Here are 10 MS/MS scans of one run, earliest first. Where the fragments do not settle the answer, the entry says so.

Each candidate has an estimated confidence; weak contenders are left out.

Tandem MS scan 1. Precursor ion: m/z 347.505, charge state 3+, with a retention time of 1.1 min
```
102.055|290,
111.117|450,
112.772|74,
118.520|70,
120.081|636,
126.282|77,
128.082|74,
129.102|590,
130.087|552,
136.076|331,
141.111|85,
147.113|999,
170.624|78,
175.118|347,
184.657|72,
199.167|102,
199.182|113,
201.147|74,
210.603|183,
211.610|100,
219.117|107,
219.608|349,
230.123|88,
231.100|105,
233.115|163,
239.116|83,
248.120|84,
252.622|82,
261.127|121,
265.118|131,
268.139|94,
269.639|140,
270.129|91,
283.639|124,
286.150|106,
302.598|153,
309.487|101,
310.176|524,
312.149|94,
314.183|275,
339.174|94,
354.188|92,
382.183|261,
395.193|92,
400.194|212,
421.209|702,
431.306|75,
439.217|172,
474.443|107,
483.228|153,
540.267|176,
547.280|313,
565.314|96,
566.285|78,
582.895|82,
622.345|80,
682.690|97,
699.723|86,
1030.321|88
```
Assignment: ERNTTEYK (near certain)
Peaks accounted for: 147.113 is y1, 310.176 is y2, 439.217 is y3, 540.267 is y4, 286.150 is b2, 400.194 is b3, 129.102 is y1-H2O, 130.087 is y1-NH3, 421.209 is y3-H2O, 268.139 is b2-H2O, 382.183 is b3-H2O, 483.228 is b4-H2O, 102.055 is a1, 136.076 is immonium Y

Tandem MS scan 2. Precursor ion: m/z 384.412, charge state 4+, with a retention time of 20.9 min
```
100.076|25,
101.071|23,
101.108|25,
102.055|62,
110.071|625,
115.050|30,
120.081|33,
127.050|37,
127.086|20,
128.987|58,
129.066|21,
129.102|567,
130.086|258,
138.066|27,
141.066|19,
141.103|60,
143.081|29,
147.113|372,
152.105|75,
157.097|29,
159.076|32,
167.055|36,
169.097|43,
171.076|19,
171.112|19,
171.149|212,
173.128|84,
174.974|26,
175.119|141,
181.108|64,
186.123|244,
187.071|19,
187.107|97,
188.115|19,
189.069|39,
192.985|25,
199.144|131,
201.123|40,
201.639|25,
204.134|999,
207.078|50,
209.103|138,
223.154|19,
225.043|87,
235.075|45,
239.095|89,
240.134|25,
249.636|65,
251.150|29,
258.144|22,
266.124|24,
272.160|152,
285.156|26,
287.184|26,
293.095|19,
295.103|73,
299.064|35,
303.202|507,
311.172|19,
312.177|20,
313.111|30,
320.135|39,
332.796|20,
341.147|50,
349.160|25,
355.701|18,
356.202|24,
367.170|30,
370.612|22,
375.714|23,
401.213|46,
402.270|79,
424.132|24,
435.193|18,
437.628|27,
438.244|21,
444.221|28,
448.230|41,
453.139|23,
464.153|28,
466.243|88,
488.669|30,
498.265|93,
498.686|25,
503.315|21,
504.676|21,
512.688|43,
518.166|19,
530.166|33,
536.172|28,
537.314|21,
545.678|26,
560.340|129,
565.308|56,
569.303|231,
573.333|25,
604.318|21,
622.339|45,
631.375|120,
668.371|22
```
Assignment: unknown

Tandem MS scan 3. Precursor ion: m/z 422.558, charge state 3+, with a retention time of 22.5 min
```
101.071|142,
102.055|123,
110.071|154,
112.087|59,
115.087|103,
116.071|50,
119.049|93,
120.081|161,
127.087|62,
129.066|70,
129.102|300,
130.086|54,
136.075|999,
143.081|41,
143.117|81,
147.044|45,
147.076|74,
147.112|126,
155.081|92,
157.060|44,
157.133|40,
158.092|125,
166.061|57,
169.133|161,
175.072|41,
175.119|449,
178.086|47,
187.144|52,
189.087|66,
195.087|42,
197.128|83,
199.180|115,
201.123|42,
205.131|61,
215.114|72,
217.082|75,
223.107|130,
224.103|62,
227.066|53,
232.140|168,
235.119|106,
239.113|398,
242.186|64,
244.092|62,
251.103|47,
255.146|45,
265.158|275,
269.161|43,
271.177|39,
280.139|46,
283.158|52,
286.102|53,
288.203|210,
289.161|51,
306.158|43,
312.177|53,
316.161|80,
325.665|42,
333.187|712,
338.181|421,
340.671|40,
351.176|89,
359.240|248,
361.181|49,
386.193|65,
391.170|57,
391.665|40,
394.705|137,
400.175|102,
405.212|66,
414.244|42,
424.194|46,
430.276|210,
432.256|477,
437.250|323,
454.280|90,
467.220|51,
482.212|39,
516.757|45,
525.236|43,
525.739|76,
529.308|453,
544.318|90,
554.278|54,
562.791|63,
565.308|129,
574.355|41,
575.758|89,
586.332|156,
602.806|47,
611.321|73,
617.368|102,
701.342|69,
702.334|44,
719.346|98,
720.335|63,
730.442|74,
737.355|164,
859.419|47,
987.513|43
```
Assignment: SNELHVGPVWK (toss-up)
Peaks accounted for: 147.112 is y1, 333.187 is y2, 432.256 is y3, 529.308 is y4, 265.158 is y4²⁺, 586.332 is y5, 340.671 is b6²⁺, 737.355 is b7, 129.102 is y1-H2O, 130.086 is y1-NH3, 316.161 is y2-NH3, 414.244 is y3-H2O, 719.346 is b7-H2O, 720.335 is b7-NH3, 102.055 is immonium E, 110.071 is immonium H
Probable co-eluting peptide: YSSEPHKDEANAAIR (4+), giving 175.119 is y1, 251.103 is b2, 288.203 is y2, 359.240 is y3, 430.276 is y4, 544.318 is y5, 859.419 is y8, 987.513 is y9

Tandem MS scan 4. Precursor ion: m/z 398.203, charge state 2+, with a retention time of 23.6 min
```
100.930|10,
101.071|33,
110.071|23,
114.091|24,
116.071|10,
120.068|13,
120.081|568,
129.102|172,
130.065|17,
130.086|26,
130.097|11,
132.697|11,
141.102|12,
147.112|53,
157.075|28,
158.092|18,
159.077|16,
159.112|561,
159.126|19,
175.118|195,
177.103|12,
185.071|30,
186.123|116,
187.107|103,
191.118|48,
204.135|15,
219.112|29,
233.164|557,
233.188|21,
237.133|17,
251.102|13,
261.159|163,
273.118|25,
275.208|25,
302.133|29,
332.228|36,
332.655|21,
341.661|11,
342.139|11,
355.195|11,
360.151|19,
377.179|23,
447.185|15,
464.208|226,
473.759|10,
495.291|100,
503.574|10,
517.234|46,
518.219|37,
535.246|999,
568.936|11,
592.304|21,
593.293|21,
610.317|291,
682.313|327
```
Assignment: LFASSDR (very likely)
Peaks accounted for: 175.118 is y1, 377.179 is y3, 464.208 is y4, 535.246 is y5, 682.313 is y6, 341.661 is y6²⁺, 261.159 is b2, 158.092 is y1-NH3, 273.118 is y2-NH3, 360.151 is y3-NH3, 447.185 is y4-NH3, 517.234 is y5-H2O, 518.219 is y5-NH3, 332.655 is y6-H2O²⁺, 233.164 is a2, 159.077 is internal AS, 191.118 is internal FA-CO, 219.112 is internal FA, 120.081 is immonium F

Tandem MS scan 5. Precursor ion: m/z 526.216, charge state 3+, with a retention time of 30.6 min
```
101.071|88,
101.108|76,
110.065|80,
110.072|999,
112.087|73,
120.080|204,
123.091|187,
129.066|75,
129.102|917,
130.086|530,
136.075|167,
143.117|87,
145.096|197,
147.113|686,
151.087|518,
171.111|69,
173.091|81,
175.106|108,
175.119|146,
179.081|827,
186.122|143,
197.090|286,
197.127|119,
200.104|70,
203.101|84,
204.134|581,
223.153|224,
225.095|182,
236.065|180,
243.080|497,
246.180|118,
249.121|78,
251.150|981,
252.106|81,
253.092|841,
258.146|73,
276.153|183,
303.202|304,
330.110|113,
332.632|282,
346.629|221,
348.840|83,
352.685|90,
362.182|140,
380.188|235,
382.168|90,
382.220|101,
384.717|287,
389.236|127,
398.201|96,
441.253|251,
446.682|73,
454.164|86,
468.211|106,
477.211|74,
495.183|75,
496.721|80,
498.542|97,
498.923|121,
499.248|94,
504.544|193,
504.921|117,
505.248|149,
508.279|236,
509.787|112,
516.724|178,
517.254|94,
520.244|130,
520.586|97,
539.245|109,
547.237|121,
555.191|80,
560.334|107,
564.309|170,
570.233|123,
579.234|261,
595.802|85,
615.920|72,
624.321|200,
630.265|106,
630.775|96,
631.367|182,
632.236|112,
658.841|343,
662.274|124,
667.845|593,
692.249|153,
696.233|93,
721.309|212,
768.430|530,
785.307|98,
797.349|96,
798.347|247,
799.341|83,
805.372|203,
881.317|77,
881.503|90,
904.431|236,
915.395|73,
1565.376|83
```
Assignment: no confident match

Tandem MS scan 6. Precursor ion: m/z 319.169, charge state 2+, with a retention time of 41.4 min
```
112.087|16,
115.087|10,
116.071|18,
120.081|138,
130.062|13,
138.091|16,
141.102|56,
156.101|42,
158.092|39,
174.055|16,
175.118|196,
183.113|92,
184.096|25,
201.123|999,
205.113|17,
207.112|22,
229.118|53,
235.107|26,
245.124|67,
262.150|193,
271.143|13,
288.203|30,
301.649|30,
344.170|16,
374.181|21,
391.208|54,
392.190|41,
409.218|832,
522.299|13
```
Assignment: unknown

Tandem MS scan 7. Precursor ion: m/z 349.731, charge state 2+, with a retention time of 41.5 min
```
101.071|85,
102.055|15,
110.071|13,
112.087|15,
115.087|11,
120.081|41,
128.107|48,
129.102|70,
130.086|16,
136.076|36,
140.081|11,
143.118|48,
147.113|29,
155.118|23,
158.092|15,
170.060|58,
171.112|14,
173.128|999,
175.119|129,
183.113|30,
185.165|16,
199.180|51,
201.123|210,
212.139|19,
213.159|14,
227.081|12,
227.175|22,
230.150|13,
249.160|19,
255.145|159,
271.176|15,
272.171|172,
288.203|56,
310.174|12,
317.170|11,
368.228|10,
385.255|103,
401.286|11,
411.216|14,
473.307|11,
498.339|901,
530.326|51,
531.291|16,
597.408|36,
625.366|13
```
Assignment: unidentified

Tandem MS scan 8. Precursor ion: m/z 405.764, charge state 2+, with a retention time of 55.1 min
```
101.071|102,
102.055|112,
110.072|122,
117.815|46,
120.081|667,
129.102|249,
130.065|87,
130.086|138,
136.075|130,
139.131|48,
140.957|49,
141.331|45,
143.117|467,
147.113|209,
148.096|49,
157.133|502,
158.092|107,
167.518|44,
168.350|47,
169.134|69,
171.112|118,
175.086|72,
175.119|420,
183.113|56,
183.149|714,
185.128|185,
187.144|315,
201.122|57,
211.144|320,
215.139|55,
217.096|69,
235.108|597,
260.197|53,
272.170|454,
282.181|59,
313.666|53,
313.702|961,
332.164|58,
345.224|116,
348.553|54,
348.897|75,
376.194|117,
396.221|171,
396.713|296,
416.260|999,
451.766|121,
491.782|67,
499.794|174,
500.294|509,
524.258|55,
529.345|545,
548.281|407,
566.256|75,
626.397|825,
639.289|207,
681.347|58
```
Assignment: ALPLAAVR (very likely)
Peaks accounted for: 175.119 is y1, 345.224 is y3, 416.260 is y4, 529.345 is y5, 626.397 is y6, 313.702 is y6²⁺, 185.128 is b2, 282.181 is b3, 158.092 is y1-NH3, 157.133 is a2

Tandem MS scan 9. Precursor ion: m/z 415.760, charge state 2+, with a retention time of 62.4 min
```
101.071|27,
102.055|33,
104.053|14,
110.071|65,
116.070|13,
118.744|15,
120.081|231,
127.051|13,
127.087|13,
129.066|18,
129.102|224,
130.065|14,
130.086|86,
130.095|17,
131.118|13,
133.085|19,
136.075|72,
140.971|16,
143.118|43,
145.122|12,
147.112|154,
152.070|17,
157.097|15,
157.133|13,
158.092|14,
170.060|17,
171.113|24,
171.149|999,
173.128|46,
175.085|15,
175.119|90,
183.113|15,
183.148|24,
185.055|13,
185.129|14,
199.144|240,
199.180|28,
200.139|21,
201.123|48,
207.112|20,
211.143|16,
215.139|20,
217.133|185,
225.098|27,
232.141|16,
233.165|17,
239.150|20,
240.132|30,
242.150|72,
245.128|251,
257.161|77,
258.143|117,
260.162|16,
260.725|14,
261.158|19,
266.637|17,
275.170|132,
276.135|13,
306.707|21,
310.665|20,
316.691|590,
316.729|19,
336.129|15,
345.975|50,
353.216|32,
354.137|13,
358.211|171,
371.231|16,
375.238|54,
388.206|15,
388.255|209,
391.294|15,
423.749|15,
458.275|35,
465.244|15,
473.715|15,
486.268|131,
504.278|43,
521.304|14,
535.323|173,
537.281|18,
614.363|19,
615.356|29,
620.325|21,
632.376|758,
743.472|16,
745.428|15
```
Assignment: VVPFLQK (very likely)
Peaks accounted for: 147.112 is y1, 275.170 is y2, 388.255 is y3, 535.323 is y4, 632.376 is y5, 316.691 is y5²⁺, 199.144 is b2, 129.102 is y1-H2O, 130.086 is y1-NH3, 257.161 is y2-H2O, 258.143 is y2-NH3, 371.231 is y3-NH3, 171.149 is a2, 217.133 is internal PF-CO, 233.165 is internal FL-CO, 242.150 is internal LQ, 245.128 is internal PF, 261.158 is internal FL, 358.211 is internal PFL, 486.268 is internal PFLQ, 101.071 is immonium Q, 120.081 is immonium F

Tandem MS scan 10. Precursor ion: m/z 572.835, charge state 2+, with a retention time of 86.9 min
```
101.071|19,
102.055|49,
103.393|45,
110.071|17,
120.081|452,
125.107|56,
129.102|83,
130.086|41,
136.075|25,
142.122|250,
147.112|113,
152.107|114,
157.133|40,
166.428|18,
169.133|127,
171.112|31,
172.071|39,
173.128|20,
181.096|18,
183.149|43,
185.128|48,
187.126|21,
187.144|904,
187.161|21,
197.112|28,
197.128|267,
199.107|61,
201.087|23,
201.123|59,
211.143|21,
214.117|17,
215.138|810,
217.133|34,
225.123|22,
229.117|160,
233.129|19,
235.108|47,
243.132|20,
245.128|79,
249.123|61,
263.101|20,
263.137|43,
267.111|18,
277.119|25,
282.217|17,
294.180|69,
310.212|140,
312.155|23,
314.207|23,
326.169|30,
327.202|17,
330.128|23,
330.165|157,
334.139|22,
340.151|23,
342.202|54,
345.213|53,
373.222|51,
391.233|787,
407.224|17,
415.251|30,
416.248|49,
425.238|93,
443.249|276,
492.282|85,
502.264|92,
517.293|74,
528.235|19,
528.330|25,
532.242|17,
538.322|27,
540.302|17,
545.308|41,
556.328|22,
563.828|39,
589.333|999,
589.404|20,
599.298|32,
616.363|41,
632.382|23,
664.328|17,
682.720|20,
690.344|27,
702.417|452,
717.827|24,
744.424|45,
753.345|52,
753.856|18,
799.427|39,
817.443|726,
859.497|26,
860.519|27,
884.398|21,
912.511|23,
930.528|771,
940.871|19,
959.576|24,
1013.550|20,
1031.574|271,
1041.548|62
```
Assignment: unidentified

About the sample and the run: Species of origin: Marchantia polymorpha. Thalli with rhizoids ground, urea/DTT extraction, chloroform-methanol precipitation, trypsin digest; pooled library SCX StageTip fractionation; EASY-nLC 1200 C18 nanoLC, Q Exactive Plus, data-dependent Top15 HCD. Sample conditions: run type: fraction series; material: thallus with rhizoids; pooled conditions: Tak-1, Tak-2, Mpfer-1, Mpmri-1; extract: strong cation exchange fractionation; fraction: SCX fraction 8. Protease: trypsin. Fragment spectra were generated by HCD and measured on Q Exactive Plus.